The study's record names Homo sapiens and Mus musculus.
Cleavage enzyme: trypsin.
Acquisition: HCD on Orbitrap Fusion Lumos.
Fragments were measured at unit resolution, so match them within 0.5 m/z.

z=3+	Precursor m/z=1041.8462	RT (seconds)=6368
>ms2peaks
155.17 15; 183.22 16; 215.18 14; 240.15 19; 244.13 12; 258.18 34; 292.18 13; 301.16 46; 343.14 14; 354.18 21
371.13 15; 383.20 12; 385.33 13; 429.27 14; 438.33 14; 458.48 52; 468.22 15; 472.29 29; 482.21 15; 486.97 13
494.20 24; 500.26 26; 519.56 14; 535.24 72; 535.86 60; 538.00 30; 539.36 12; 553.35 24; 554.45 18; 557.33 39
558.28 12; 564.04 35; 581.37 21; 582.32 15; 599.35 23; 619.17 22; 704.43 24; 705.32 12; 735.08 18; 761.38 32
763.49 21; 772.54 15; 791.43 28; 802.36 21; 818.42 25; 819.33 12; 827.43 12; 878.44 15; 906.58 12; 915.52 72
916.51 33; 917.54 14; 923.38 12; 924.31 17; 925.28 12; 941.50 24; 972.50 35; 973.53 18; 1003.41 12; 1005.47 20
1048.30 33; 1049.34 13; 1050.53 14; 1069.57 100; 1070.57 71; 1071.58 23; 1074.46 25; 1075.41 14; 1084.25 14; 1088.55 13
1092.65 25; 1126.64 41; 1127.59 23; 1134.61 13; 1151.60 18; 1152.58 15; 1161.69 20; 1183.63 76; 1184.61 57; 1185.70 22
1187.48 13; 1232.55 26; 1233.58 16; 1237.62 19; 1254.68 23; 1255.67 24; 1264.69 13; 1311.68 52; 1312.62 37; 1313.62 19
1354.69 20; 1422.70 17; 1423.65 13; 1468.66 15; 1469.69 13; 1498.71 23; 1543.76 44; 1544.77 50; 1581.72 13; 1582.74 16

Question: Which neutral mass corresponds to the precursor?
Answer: 3122.517 Da, where the mass equals 3 times (m/z − 1.00728).

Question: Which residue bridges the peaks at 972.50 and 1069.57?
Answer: Delta = 97.07; match: proline (P) (residue mass 97.05).

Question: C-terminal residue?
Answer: K (lysine).

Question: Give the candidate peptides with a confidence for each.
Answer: ELEQVC[+125.0477]NPIISGLYQGAGGPGPGGFGAQGPK
ID confidence: 99%
Lower-ranked matches: none

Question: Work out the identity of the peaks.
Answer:
y2 244.13
y3 301.16
y4 429.27
y6 557.33
y7 704.43
y8 761.38
y9 818.42
y10 915.52
y10^2 458.48
y11 972.50
y11^2 486.97
y12 1069.57
y12^2 535.24
y13 1126.64
y13^2 564.04
y14 1183.63
y15 1254.68
y16 1311.68
y18^2 802.36
b5 599.35
b6 827.43
b7 941.50
b9 1151.60
b10 1264.69
y6-H2O 539.36
y15-NH3 1237.62
y17-NH3 1422.70
b3-H2O 354.18
b7-H2O 923.38
a4 472.29
a2 or y4^2 215.18
b4-H2O or y5-H2O 482.21
y5 or b4 500.26
y6 13C 558.28
y7 13C 705.32
y9 13C 819.33
y10 13C 916.51
y11 13C 973.53
y12 13C 1070.57
y13 13C 1127.59
b9 13C 1152.58
y14 13C 1184.61
y17-NH3 13C 1423.65

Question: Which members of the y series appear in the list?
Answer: y2, y3, y4, y6, y7, y8, y9, y10, y11, y12, y13, y14, y15, y16 and y18.